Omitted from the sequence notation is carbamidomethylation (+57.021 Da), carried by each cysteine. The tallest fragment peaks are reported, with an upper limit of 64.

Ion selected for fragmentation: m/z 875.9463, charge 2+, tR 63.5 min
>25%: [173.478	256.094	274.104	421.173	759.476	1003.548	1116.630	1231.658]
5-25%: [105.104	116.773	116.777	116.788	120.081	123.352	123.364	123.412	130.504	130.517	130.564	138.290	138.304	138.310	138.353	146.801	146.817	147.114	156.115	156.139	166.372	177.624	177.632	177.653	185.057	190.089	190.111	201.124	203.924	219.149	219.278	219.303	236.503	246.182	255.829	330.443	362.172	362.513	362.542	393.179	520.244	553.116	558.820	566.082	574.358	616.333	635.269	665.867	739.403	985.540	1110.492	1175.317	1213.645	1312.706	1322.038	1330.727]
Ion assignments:
mz,ion
147.114,y1 +K
246.182,y2 +V
574.358,y6
759.476,y8 +GK
1003.548,y10 +ED
1116.630,y11 +I
558.820,y11++
1231.658,y12 +D
616.333,y12++
1330.727,y13 +V
665.867,y13++
739.403,y14++ +F
274.104,b3 +DSA
421.173,b4 +F
520.244,b5 +V
635.269,b6 +D
985.540,y10-H2O
1213.645,y12-H2O
1312.706,y13-H2O
185.057,b2-H2O
256.094,b3-H2O
393.179,a4
362.172,internal-FVD
120.081,imm(F)
Proposed peptides: {"DSAFVDIEDGKGGTIVK": "near certain, 99%"}
Elemental formula: C76H123N19O28; Matched intensity: 61%; Bonds covered: 9 of 16; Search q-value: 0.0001; Observed mass: 1749.878 Da; Order not fixed by the main ion series: D1-A3, E8-D9, G10-K11, G12-I15

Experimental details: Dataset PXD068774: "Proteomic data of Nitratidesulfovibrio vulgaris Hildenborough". The sample originates from Nitratidesulfovibrio vulgaris str. Hildenborough. Sample conditions: strain: Hildenborough DSM 644; material: whole cell pellet; treatment: no sulfamethoxazole; dose: 0 µM; medium: hydrogen, acetate, sulfate; time: day 31, late stationary phase; extract: tryptic digest of crude extract. Proteins were cut into peptides with trypsin. Precursors were fragmented using HCD; instrument: Orbitrap Fusion.